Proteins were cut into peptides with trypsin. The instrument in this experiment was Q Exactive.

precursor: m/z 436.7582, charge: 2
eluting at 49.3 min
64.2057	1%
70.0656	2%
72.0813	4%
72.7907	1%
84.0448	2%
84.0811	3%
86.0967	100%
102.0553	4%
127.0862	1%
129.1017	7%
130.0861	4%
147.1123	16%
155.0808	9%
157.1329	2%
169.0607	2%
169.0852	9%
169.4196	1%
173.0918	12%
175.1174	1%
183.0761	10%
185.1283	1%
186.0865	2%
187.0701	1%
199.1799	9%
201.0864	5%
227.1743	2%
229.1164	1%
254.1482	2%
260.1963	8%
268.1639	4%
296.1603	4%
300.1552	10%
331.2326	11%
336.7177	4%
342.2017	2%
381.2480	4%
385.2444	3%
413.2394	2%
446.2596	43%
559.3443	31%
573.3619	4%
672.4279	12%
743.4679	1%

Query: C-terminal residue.
That is lysine (K).

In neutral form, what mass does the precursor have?
From (m/z − 1.00728) × 2 we get 871.502 Da.

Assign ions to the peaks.
y(1) +K 147.1123; y(2) +L 260.1963; y(3) +A 331.2326; y(4) +D 446.2596; y(5) +I 559.3443; y(6) +L 672.4279; y(6) 2+ 336.7177; y(7) +A 743.4679; b(2) +EA 201.0864; y(1)-H2O 129.1017; y(1)-NH3 130.0861; b(2)-H2O 183.0761; b(3)-H2O 296.1603; a(1) 102.0553; a(2) 173.0918; internal-AL-CO 157.1329; internal-AL 185.1283; internal-DA 187.0701; internal-LI-CO 199.1799; internal-LI 227.1743; internal-ID 229.1164; internal-IDA 300.1552; internal-LID 342.2017; internal-ALID 413.2394; imm(E-H2O) 84.0448; imm(K-NH3) 84.0811; imm(L/I) 86.0967

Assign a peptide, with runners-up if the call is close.
EALIDALK 0.99

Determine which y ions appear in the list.
y1, y2, y3, y4, y5, y6 and y7.

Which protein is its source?
Integration host factor (RAM_43155, A0A9R0UDS7), residues 82 to 89.